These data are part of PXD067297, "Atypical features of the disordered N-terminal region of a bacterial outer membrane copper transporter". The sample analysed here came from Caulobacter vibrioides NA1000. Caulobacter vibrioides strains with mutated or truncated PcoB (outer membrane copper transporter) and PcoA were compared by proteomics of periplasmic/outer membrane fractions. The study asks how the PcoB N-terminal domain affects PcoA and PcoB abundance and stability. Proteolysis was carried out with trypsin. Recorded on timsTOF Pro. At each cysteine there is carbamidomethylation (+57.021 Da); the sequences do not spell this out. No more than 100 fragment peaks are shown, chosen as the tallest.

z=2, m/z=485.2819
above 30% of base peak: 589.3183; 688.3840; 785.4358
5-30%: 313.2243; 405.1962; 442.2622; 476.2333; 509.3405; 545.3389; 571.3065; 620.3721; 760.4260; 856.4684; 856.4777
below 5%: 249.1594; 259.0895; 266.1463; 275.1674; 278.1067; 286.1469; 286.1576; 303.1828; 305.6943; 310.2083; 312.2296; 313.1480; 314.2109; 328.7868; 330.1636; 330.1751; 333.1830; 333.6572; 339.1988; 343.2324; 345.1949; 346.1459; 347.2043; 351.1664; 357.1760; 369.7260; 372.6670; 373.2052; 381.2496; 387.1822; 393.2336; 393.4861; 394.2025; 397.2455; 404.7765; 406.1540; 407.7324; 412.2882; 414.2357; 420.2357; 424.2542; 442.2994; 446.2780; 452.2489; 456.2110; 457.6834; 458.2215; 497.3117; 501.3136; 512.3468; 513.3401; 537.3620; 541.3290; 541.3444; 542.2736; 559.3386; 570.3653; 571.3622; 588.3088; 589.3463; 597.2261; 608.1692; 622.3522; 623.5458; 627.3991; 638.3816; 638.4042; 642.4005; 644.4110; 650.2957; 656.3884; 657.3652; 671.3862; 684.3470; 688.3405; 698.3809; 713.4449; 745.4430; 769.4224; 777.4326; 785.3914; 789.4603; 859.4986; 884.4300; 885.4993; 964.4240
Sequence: LAPVLAKEE, very high
Modifications: none
Molecular formula: C44H76N10O14
Monoisotopic mass: 968.5542 Da
Precursor mass error: -5.2 ppm
Matched intensity: 64%
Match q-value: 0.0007
Source protein: Imidazolonepropionase related amidohydrolase (CCNA_02050, A0A0H3C824)
Observed mass: 968.549 Da
Peptide ends: one end was not made by the enzyme
Ions assigned:
- 785.4358: y7
- 589.3183: y5
- 688.3840: y6
- 476.2333: y4
- 442.2622: internal LAKE
- 405.1962: y3
- 509.3405: internal PVLAK
- 856.4777: y8
- 571.3065: y5-H2O
- 313.2243: internal LAK
- 381.2496: b4
- 638.3816: internal PVLAKE
- 458.2215: y4-H2O
- 259.0895: y2-H2O
- 387.1822: y3-H2O
- 412.2882: internal VLAK
- 286.1576: y5-H2O²⁺